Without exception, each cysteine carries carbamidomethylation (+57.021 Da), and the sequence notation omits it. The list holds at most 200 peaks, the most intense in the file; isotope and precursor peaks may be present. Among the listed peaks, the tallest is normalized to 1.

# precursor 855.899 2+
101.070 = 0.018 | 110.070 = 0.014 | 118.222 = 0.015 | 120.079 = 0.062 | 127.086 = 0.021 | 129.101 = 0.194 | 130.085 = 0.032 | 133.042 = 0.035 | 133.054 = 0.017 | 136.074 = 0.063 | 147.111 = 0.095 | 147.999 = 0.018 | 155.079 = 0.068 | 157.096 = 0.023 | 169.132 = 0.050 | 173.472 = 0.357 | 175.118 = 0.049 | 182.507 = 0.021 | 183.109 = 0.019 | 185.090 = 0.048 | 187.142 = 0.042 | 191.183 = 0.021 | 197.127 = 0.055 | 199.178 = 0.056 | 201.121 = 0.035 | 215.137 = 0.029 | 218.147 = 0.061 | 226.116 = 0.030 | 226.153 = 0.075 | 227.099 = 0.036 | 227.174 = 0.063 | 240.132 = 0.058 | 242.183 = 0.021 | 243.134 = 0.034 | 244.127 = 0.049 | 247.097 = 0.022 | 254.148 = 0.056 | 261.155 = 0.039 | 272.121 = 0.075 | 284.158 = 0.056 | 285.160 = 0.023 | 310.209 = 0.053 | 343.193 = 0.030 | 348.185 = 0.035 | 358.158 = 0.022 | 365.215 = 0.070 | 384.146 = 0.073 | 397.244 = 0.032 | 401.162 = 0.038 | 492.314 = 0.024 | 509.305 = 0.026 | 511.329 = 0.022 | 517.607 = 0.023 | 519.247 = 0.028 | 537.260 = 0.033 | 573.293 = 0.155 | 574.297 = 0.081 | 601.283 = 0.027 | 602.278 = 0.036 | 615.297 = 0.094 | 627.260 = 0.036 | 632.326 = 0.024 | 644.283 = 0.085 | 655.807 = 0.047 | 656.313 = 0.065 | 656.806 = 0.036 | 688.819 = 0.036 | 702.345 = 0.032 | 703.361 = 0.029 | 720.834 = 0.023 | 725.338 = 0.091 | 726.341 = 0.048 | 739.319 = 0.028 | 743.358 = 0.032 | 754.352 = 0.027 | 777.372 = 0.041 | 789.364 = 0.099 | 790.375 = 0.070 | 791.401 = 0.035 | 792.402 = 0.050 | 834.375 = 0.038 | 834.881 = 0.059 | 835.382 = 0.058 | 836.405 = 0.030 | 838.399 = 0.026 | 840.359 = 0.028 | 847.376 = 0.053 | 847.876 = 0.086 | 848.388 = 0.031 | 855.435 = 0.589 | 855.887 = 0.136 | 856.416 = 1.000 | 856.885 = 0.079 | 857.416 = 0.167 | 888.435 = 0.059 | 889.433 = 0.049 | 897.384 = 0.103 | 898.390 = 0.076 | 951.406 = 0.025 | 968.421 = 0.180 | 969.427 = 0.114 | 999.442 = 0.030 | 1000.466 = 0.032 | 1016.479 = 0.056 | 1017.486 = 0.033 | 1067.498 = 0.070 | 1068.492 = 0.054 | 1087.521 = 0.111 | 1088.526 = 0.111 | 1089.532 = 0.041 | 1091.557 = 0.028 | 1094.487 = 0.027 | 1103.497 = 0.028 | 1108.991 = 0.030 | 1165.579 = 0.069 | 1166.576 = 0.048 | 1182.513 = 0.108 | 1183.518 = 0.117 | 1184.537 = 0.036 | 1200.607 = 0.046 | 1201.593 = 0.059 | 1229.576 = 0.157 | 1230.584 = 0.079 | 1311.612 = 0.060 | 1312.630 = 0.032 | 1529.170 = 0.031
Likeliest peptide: [+43.0058]-DLEKDVAGDTSGDFAK
Match probability: 90%
Mods: carbamylation on the N-terminus
Chemical formula: C71H111N19O30
Explained intensity: 28%
Fragment assignments:
129.101,y1-H2O
968.421,y10
855.887,parent(2+)
1183.518,y12 iso1
969.427,y10 iso1
1182.513,y12
897.384,y9
147.111,y1
725.338,y7
847.876,parent-NH3(2+) iso1
644.283,b5
898.390,y9 iso1
272.121,b2
1067.498,y11
365.215,y3
656.313,y13(2+) iso1
120.079,immonium F
218.147,y2
1068.492,y11 iso1
847.376,parent-NH3(2+)
244.127,a2
726.341,y7 iso1
655.807,y13(2+)
401.162,b3
627.260,b5-NH3
348.185,y3-NH3
201.121,y2-NH3
537.260,y5
130.085,y1-NH3
343.193,internal-KDV
519.247,y5-H2O
840.359,y8

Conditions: The sample derives from Labeo rohita. Conditions of this sample: material: intestine tissue; treatment: vehicle (PBS injection); time: 48 hours post infection. Proteolysis was carried out with trypsin. Instrument used: Orbitrap Fusion. Fragmentation used: HCD.